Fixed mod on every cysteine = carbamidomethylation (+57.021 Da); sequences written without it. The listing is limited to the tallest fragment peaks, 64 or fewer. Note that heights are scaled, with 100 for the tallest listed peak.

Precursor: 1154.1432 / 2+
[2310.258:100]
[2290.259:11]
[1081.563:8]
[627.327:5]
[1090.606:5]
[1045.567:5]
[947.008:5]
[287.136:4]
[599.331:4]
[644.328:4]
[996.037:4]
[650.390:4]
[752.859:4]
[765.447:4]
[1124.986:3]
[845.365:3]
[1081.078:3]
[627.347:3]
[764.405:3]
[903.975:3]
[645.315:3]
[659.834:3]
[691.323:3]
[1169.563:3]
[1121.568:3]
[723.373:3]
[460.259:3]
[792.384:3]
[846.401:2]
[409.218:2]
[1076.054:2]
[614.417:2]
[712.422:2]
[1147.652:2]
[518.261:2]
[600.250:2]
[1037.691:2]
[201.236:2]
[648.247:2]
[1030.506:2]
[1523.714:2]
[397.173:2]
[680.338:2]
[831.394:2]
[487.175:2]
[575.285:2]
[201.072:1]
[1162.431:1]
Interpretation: TGHLFAHELYGVRPDIIAVAK
Confidence in the match: probable
Next best: none in contention
Elemental formula: C107H167N29O28
Monoisotopic mass: 2306.2535 Da
Share of listed intensity explained: 14%
Bonds covered: 8 of 20
Protein match: Acetylornithine aminotransferase 1 (argD1, Q9AAL3)
Position in protein: 222-242
Protein's organism: Caulobacter vibrioides
Order taken from the database: T1-L4, F5-A6, H7-Y10, G11-D15, I17-A18
Fragment ions:
[2310.258:100] (n/a)
[2290.259:11] (n/a)
[1081.563:8] (n/a)
[627.327:5] (b6+)
[1090.606:5] (n/a)
[1045.567:5] (b19++)
[947.008:5] (n/a)
[287.136:4] (n/a)
[599.331:4] (a6+)
[644.328:4] (n/a)
[996.037:4] (b18++)
[650.390:4] (n/a)
[752.859:4] (n/a)
[765.447:4] (n/a)
[1124.986:3] (n/a)
[845.365:3] (n/a)
[1081.078:3] (b20++)
[627.347:3] (n/a)
[764.405:3] (n/a)
[903.975:3] (b16++)
[645.315:3] (n/a)
[659.834:3] (n/a)
[691.323:3] (n/a)
[1169.563:3] (b10+)
[1121.568:3] (n/a)
[723.373:3] (n/a)
[460.259:3] (n/a)
[792.384:3] (n/a)
[846.401:2] (n/a)
[409.218:2] (b4+)
[1076.054:2] (n/a)
[614.417:2] (y6+)
[712.422:2] (y7-NH3+)
[1147.652:2] (n/a)
[518.261:2] (n/a)
[600.250:2] (n/a)
[1037.691:2] (n/a)
[201.236:2] (n/a)
[648.247:2] (n/a)
[1030.506:2] (n/a)
[1523.714:2] (n/a)
[397.173:2] (n/a)
[680.338:2] (n/a)
[831.394:2] (n/a)
[487.175:2] (n/a)
[575.285:2] (n/a)
[201.072:1] (n/a)
[1162.431:1] (n/a)

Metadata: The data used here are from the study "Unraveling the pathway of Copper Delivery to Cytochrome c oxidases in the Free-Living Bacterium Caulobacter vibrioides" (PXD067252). Species: Caulobacter vibrioides NA1000. Recorded for this sample: strain: NA1000; material: whole cells. Digest: trypsin. The mass spectrometer was timsTOF Pro.